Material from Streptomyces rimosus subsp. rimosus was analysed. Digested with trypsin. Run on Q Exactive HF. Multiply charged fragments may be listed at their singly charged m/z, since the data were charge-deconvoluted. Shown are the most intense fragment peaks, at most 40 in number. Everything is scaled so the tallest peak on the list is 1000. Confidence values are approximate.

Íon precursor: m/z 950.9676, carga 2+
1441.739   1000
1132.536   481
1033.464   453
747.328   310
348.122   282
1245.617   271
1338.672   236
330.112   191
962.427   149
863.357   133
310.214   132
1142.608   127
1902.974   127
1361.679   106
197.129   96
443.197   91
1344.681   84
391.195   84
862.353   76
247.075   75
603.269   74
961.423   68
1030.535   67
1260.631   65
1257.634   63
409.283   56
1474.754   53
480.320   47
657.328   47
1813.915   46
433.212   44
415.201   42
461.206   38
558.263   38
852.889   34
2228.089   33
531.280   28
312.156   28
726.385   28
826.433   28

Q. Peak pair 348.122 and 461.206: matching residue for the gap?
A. Observed 113.084, residue mass 113.084, matched to leucine or isoleucine (L/I).

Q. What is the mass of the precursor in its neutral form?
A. Take the m/z, subtract 1.00728, multiply what remains by 2, and you get 1899.921 Da.

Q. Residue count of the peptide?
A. It contains 18 residues.

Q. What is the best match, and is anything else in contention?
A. MDTLPVIVAVDGSPDSER
Estimated confidence: near certain, 99%

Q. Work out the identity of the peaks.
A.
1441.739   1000 ?
1132.536   481 ?
1033.464   453 ?
747.328   310 y7
348.122   282 b3
1245.617   271 ?
1338.672   236 ?
330.112   191 b3-H2O
962.427   149 ?
863.357   133 ?
310.214   132 internal LPV
1142.608   127 ?
1902.974   127 ?
1361.679   106 ?
197.129   96 ?
443.197   91 b4-H2O
1344.681   84 ?
391.195   84 y3
862.353   76 y8
247.075   75 b2
603.269   74 y5
961.423   68 y9
1030.535   67 ?
1260.631   65 ?
1257.634   63 ?
409.283   56 internal PVIV
1474.754   53 ?
480.320   47 internal PVIVA
657.328   47 b6
1813.915   46 ?
433.212   44 a4
415.201   42 ?
461.206   38 b4
558.263   38 b5
852.889   34 ?
2228.089   33 ?
531.280   28 ?
312.156   28 ?
726.385   28 ?
826.433   28 ?

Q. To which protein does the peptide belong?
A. Universal stress protein (SRIMR7_28480, A0ABY3Z7H1), residues 1 to 18.

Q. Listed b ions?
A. b2, b3, b4, b5 and b6.